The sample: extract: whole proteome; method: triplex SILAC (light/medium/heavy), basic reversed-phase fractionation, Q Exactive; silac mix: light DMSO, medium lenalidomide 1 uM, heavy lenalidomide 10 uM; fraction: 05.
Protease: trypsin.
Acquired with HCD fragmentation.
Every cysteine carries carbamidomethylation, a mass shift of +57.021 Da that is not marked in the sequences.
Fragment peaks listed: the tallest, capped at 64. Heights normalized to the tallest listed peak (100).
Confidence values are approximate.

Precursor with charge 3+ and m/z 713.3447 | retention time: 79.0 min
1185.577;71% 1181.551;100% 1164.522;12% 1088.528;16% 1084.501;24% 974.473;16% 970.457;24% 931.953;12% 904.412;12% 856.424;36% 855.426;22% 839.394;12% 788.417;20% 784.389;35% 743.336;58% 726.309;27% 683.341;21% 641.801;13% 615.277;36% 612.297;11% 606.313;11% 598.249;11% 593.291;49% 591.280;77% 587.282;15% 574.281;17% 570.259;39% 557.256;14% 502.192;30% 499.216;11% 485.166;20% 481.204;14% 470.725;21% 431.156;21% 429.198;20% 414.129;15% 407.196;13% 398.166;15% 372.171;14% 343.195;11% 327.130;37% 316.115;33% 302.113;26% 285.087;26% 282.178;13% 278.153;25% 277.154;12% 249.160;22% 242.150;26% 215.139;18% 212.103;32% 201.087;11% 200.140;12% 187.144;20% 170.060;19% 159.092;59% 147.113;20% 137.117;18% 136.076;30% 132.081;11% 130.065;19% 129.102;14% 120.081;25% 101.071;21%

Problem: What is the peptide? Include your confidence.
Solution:
#1 WDEALQLTPNDATLYEMK: 0.99

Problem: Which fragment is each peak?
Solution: y1 147.113, y2 278.153, y3 407.196, y4 570.259, y5 683.341, y6 784.389, y7 855.426, y8 970.457, y9 1084.501, y10 1181.551, y10++ 591.280, y11++ 641.801, b2 302.113, b3 431.156, b4 502.192, b5 615.277, b6 743.336, b7 856.424, y1-H2O 129.102, y10-NH3 1164.522, b6-NH3 726.309, b7-NH3 839.394, a5 587.282, LT-CO internal 187.144, EA internal 201.087, PN internal 212.103, LT internal 215.139, LQ internal 242.150, LY-CO internal 249.160, LY internal 277.154, DEA internal 316.115, PND internal 327.130, QLT internal 343.195, PNDA internal 398.166, DEAL internal 429.198, PNDAT internal 499.216, PNDATL internal 612.297, imm(Q) 101.071, imm(Y) 136.076, imm(W) 159.092